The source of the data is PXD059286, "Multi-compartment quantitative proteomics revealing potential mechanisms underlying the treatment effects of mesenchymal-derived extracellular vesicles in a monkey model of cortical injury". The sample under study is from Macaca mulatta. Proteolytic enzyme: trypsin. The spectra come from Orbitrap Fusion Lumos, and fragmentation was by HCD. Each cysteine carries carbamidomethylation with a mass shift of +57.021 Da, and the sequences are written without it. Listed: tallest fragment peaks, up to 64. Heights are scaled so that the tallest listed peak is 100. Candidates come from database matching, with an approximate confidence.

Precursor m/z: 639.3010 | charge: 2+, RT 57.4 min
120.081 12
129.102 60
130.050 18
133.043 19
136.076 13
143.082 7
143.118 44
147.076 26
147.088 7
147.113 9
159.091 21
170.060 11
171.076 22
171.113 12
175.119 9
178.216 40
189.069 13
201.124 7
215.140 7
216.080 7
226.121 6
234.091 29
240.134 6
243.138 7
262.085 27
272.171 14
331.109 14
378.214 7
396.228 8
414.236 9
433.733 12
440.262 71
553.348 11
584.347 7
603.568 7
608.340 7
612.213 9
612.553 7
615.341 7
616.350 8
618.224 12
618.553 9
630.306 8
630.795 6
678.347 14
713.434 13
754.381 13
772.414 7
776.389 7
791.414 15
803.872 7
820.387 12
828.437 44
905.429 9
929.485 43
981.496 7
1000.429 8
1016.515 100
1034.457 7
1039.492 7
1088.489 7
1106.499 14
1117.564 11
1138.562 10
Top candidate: CTSTGW[+31.9898]IPAPR (probable)
Modifications: dioxidation on W6
Formula: C54H84N16O18S
Mass error: +0.3 ppm
Share of listed intensity explained: 40%
Cleavages seen: 8 of 10
Order not shown by the fragments: G5-W6, P8-A9
Matched peaks:
120.081 12 n/a
129.102 60 n/a
130.050 18 n/a
133.043 19 a1
136.076 13 n/a
143.082 7 n/a
143.118 44 n/a
147.076 26 n/a
147.088 7 n/a
147.113 9 n/a
159.091 21 imm W
170.060 11 n/a
171.076 22 n/a
171.113 12 n/a
175.119 9 y1
178.216 40 n/a
189.069 13 n/a
201.124 7 n/a
215.140 7 n/a
216.080 7 n/a
226.121 6 n/a
234.091 29 a2
240.134 6 n/a
243.138 7 n/a
262.085 27 b2
272.171 14 y2
331.109 14 b3-H2O
378.214 7 n/a
396.228 8 n/a
414.236 9 n/a
433.733 12 n/a
440.262 71 y4
553.348 11 y5
584.347 7 n/a
603.568 7 n/a
608.340 7 n/a
612.213 9 n/a
612.553 7 n/a
615.341 7 n/a
616.350 8 n/a
618.224 12 n/a
618.553 9 n/a
630.306 8 n/a
630.795 6 n/a
678.347 14 n/a
713.434 13 n/a
754.381 13 n/a
772.414 7 n/a
776.389 7 n/a
791.414 15 n/a
803.872 7 n/a
820.387 12 n/a
828.437 44 y7
905.429 9 n/a
929.485 43 y8
981.496 7 n/a
1000.429 8 n/a
1016.515 100 y9
1034.457 7 n/a
1039.492 7 n/a
1088.489 7 n/a
1106.499 14 n/a
1117.564 11 y10
1138.562 10 n/a